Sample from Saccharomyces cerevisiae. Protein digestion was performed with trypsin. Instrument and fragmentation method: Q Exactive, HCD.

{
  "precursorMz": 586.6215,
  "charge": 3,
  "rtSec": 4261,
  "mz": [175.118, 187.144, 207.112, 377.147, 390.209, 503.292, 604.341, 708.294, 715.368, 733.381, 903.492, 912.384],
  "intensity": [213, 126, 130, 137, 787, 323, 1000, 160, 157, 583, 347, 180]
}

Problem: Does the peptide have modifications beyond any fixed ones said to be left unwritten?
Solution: No reportable modification.

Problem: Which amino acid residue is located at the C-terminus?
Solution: Arginine, symbol R.

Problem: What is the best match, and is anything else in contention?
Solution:
1) FSFNDPFGLETISQR (prob. 99%)

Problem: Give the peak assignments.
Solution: 175.118 y_1, 390.209 y_3, 503.292 y_4, 604.341 y_5, 733.381 y_6, 903.492 y_8, 708.294 b_6, 912.384 b_8, 715.368 y_6-H2O, 207.112 a_2, 377.147 FND internal

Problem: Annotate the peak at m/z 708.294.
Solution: The peak at m/z 708.294 is assigned to b_6, which represents the first 6 residues (FSFNDP), charge 1+.

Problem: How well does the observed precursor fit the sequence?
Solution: Using the theoretical m/z of 586.6213, one obtains an error of +0.4 ppm.

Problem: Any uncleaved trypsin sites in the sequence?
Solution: None.

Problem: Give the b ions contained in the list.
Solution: b6 and b8.